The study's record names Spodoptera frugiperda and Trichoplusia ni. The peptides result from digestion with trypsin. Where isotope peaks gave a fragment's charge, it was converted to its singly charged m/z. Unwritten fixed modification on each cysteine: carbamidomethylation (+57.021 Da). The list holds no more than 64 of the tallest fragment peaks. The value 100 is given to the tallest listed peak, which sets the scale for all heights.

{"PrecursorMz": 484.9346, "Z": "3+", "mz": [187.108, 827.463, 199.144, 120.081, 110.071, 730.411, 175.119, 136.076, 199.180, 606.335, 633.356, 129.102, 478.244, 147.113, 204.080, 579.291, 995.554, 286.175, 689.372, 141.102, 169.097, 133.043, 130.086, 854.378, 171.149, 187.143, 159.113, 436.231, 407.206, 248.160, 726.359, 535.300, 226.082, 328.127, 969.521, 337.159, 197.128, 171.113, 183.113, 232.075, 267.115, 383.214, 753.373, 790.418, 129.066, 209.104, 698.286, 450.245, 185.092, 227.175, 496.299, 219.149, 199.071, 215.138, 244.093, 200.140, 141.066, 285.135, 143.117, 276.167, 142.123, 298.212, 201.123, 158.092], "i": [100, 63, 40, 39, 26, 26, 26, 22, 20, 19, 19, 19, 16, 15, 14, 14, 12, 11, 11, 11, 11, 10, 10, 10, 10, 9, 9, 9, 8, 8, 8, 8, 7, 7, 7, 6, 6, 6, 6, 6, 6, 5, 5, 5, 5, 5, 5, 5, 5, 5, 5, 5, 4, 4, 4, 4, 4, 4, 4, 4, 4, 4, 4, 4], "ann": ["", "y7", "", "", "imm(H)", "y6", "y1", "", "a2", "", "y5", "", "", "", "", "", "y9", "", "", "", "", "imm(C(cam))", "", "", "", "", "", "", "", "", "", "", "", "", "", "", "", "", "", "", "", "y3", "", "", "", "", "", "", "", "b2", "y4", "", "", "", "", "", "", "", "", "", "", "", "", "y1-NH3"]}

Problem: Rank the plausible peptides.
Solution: LLCAPAPPHLHAR
Probability: 0.99

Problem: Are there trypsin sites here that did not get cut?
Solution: Missed sites: 0.

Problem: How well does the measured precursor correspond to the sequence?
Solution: Theoretical m/z 484.9346; mass error 0.0 ppm.

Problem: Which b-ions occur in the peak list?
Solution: b2.